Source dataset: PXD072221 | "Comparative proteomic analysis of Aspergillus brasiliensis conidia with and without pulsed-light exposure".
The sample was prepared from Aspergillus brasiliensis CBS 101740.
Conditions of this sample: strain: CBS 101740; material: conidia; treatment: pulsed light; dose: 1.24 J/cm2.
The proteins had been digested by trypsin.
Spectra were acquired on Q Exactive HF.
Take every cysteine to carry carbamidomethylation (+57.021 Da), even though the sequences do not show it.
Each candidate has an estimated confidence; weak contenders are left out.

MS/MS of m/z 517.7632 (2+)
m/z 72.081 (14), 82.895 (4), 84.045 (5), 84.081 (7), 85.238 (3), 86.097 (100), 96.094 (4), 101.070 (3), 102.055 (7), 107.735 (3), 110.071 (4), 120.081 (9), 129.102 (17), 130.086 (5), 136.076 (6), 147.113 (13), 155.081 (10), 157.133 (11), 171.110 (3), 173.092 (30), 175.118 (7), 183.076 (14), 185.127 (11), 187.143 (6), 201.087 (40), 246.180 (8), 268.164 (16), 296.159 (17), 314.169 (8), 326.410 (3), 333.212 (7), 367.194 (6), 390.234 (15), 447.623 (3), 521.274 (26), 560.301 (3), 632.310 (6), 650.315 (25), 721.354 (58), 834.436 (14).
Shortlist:
1) EAIAEMGSVK, probability 99%
PTMs: none
Chemical formula: C43H75N11O16S
Error: +0.4 ppm
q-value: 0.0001
Source protein: Small ribosomal subunit protein uS7 domain-containing protein (ASPBRDRAFT_72734, A0A1L9URN2)
Location: 22-31
Protein's organism: Aspergillus brasiliensis
Explained peaks: 147.113 [y1], 246.180 [y2], 333.212 [y3], 390.234 [y4], 521.274 [y5], 650.315 [y6], 721.354 [y7], 834.436 [y8], 201.087 [b2], 314.169 [b3], 129.102 [y1-H2O], 130.086 [y1-NH3], 632.310 [y6-H2O], 183.076 [b2-H2O], 296.159 [b3-H2O], 367.194 [b4-H2O], 102.055 [a1], 173.092 [a2], 157.133 [int. AI-CO], 185.127 [int. AI], 72.081 [Imm-V], 84.045 [Imm-E-H2O], 84.081 [Imm-K-NH3], 86.097 [Imm-L/I]